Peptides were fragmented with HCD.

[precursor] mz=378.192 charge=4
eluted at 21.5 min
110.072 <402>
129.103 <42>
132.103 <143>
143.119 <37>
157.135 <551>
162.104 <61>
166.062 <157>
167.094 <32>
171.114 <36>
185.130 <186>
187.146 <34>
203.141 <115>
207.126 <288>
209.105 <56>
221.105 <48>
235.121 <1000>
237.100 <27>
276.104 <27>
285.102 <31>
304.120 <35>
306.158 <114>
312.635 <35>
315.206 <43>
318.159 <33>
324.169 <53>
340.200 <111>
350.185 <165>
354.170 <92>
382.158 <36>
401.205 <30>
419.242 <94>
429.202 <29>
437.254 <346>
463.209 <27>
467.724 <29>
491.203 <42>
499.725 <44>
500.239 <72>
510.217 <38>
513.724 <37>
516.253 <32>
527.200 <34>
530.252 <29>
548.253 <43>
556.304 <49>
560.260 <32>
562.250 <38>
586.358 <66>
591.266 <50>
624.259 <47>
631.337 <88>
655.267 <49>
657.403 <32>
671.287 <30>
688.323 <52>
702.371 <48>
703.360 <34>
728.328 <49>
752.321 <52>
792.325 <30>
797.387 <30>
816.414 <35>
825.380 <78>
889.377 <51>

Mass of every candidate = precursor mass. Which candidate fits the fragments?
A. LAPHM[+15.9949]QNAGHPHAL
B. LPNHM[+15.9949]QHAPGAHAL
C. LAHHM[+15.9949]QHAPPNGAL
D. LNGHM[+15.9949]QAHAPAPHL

A (LAPHM[+15.9949]QNAGHPHAL). Count the b and y ions that match: 9 for A, 3 for B, 3 for C and 2 for D.

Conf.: 99%
Ions assigned:
ion	m/z
y1	132.103
y2	203.141
y3	340.200
y4	437.254
y6	631.337
y7	702.371
y8	816.414
b2	185.130
b4	419.242
a2	157.135
internal APH	306.158
internal PHM[+15.9949]	382.158
internal GHPH	429.202
internal PHM[+15.9949]Q	510.217
internal PHM[+15.9949]QN	624.259
imm(H)	110.072